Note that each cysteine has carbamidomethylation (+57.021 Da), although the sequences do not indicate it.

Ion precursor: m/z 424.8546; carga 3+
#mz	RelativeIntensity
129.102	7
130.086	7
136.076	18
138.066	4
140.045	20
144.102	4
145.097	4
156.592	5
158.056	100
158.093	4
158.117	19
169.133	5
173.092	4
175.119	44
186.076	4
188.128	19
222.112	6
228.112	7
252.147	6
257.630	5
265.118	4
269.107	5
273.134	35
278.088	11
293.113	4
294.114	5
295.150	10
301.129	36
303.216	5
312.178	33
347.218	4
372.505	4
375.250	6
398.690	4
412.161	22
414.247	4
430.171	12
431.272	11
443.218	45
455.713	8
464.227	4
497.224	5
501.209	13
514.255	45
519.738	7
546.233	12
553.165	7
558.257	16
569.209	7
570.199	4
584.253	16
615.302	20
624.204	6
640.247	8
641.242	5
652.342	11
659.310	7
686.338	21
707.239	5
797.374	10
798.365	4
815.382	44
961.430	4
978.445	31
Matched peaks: 175.119 y1 | 312.178 y2 | 156.592 y2++ | 443.218 y3 | 222.112 y3++ | 514.255 y4 | 257.630 y4++ | 615.302 y5 | 686.338 y6 | 815.382 y7 | 978.445 y8 | 558.257 y9++ | 372.505 y9+++ | 158.093 y1-NH3 | 295.150 y2-NH3 | 497.224 y4-NH3 | 797.374 y7-H2O | 430.171 a3 | 145.097 internal-AT-CO | 173.092 internal-AT | 265.118 internal-YE-CO | 269.107 internal-MH | 273.134 internal-HY-CO | 293.113 internal-YE | 301.129 internal-HY | 501.209 internal-HYEA | 136.076 imm(Y)
Candidate sequences:
1) [+42.0106]-DHYEATAMHR [90%]
Modifications: acetylation on the N-terminus; Precursor error: +5.2 ppm; From protein: 26S proteasome non-ATPase regulatory subunit 10 (PSMD10, O75832); Location: 136-145; Observed mass: 1271.542 Da

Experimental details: This one is from Homo sapiens. Conditions of this sample: run type: fraction series; strain: HEK293; material: cells; dose: 250 µg peptide; fraction: 06. The proteins had been digested by trypsin. Fragmentation was carried out by HCD.